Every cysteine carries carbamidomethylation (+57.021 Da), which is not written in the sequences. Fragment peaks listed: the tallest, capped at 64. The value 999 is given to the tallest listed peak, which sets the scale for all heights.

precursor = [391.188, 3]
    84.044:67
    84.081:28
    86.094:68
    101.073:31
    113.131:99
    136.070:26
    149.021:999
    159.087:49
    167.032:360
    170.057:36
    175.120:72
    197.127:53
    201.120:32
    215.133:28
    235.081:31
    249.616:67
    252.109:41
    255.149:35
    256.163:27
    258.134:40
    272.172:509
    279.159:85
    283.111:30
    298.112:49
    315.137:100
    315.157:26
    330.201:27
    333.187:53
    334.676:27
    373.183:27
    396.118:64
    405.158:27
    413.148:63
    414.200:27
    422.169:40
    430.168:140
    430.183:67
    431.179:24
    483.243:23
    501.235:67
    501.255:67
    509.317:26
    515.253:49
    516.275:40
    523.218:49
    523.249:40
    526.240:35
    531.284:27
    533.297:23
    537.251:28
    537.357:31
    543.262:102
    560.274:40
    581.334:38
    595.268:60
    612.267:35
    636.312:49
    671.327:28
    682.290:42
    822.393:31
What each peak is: 84.04: imm(Q-NH3), 86.09: imm(L/I), 175.12: y1, 255.15: y2-NH3, 272.17: y2, 315.16: y5^2+, 413.15: b3-NH3, 430.17: b3, 501.24: y4, 543.26: b4, 612.27: y5-NH3, 671.33: b5
Likeliest peptide: WQDIQNDPR
ID confidence: 0.95
Modified residues: none | Monoisotopic mass: 1170.5418 Da | Explained intensity: 27% | Bond coverage: 5 of 8 | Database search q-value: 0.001 | Precursor neutral mass: 1170.542 Da | Order not fixed by the main ion series: W1-D3, N6-D7

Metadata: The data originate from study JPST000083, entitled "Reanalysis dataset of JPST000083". The analysed material came from Homo sapiens. iPSC protein digest analysed without prefractionation on a two-meter monolithic silica C18 capillary column coupled to a TripleTOF 5600; data searched with ProteinPilot, X!Tandem and Comet against UniProt/Swiss-Prot human. Recorded for this sample: strain: 414C2 induced pluripotent stem cell line; material: cells. Protease used: trypsin. The instrument in this experiment was TripleTOF 5600.